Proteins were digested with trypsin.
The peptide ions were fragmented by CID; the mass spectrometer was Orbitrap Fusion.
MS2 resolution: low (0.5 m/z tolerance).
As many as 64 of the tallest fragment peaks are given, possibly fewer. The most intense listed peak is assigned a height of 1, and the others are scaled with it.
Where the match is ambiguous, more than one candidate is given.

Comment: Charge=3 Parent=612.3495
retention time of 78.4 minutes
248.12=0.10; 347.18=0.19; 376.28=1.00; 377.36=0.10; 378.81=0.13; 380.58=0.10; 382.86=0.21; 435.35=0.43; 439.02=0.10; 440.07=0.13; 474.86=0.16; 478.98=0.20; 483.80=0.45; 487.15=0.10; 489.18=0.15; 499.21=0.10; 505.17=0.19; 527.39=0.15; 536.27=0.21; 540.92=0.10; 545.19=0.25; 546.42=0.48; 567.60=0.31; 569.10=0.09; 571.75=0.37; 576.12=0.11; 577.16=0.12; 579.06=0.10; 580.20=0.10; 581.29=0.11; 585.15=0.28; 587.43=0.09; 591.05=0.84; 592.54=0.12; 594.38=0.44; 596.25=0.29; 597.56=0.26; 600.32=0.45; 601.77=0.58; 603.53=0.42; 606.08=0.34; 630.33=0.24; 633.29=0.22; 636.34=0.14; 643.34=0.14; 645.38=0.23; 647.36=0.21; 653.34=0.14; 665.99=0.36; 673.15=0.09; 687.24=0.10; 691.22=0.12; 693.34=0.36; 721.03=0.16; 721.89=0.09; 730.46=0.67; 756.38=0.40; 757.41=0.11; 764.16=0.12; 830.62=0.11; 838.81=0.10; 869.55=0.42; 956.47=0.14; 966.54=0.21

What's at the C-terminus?
Lysine (K)

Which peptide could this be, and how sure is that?
(tmt)-EIGNIISDAM(ox)K(ac)K(tmt)
Est. probability: 0.99

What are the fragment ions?
347.18 y(3)++ | 376.28 y(1) | 377.36 y(1) 13C | 382.86 y(4)++ | 435.35 b(6)++ | 478.98 b(7)++ | 483.80 y(6)++ | 536.27 b(8)++ | 546.42 y(2) | 571.75 b(9)++ | 636.34 b(10)-H2O++ | 643.34 b(4) | 693.34 y(3) | 730.46 b(11)++ | 756.38 b(5) | 757.41 b(5) 13C | 869.55 b(6) | 956.47 b(7) | 966.54 y(6)

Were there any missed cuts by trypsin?
The peptide contains none.

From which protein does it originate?
60 kDa heat shock protein, mitochondrial (HSPD1, P10809), residues 181 to 192.

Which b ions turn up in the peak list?
b4, b5, b6, b7, b8, b9 and b11.

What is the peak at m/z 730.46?
m/z 730.46 is due to b(11)++, that is, the first 11 residues (EIGNIISDAMK), charge 2+.